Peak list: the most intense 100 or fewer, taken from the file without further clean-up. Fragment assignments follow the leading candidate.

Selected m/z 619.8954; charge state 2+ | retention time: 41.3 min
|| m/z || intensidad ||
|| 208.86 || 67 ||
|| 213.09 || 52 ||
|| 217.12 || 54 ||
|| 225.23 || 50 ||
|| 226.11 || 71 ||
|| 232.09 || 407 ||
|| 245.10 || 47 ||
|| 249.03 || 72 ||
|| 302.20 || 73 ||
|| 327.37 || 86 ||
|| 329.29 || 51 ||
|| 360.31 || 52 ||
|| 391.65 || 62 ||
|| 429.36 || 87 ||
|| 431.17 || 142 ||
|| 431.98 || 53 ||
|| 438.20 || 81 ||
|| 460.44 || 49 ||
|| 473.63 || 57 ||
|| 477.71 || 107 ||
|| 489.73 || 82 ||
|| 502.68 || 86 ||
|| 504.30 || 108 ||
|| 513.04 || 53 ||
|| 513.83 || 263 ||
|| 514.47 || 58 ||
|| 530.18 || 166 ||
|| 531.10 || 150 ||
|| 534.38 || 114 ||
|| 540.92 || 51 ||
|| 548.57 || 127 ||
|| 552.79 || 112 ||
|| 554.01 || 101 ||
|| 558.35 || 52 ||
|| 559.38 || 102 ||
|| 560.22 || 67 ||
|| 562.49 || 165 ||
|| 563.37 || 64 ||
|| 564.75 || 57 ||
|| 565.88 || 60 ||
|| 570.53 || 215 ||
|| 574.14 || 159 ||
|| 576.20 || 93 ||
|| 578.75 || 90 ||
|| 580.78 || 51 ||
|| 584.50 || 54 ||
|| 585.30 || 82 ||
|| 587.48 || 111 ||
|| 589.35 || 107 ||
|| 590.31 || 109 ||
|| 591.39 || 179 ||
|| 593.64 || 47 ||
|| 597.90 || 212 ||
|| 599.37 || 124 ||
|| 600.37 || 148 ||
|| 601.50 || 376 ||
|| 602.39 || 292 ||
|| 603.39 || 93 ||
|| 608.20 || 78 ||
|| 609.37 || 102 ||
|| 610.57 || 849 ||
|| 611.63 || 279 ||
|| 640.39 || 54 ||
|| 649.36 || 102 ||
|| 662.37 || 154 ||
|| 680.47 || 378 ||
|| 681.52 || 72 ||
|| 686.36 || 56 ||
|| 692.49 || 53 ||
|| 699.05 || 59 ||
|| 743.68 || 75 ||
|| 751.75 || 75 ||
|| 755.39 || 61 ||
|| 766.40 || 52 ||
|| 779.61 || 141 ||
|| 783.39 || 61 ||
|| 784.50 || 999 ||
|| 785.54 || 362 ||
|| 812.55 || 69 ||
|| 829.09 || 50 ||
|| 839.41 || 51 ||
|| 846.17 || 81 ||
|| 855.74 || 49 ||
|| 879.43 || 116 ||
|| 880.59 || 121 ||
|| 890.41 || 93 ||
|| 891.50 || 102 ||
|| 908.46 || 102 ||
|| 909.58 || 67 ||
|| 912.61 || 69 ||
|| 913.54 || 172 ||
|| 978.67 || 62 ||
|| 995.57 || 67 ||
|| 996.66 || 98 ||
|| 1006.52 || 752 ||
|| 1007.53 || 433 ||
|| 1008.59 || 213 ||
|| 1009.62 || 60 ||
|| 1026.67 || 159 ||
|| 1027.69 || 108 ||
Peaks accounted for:
360.31	y4
784.50	y8
912.61	y9 +K
1026.67	y10 +N
513.83	y10^2
570.53	y11^2 +L
213.09	b2 +VL
327.37	b3 +N
879.43	b8
978.67	b9 +V
438.20	b4-NH3
534.38	b5-H2O
610.57	prec-H2O^2
785.54	y8 iso1
1027.69	y10 iso1
Candidate: VLNKPLTIVGGK
Probability correct: 99%
Also possible: -
Modified residues: none | Chemical formula: C57H103N15O15 | Calculated mass: 1237.7758 Da | Share of listed intensity explained: 27% | Bond coverage: 6 of 11 | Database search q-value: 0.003 | Neutral mass: 1237.776 Da

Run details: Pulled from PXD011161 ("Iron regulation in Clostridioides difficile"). The analysed material came from Clostridioides difficile 050-P50-2011. Conditions of this sample: material: cells (cytoplasmic proteome); genotype: wild type; treatment: high iron; dose: 15 µM iron; time: exponential growth phase; medium: Clostridium difficile minimal medium (CDMM). Digestion enzyme: trypsin. MS2 spectra: CID, acquired on LTQ Orbitrap Elite. MS2 resolution: low (0.5 m/z tolerance).